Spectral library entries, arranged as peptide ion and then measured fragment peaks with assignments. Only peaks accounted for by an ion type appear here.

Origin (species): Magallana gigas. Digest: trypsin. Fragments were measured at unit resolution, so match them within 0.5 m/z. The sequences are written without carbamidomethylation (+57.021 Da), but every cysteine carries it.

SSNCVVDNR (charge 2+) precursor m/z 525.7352
289.22	316	y2
404.27	541	y3
405.28	87	y3 iso1
438.88	697	y7²⁺
449.19	155	b4
450.20	44	b4 iso1
482.38	77	y8²⁺
503.28	778	y4
504.32	190	y4 iso1
516.95	999	parent-H2O²⁺
531.18	57	b5-NH3
548.18	144	b5
549.22	48	b5 iso1
602.28	391	y5
603.27	101	y5 iso1
629.27	71	b6-H2O
647.28	186	b6
648.28	57	b6 iso1
762.34	381	y6
763.33	130	y6 iso1
876.34	101	b8 or y7
ID confidence: 99%

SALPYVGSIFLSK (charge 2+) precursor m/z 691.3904
272.20	49	b3
494.27	26	y4
555.93	999	y10²⁺
612.54	252	y11²⁺
631.33	104	b6
632.34	24	b6 iso1
670.48	27	b7-H2O
682.56	70	parent-H2O²⁺
751.44	155	y7
752.46	35	y7 iso1
1110.59	352	y10
1111.58	130	y10 iso1
1148.60	24	b11
ID confidence: 99%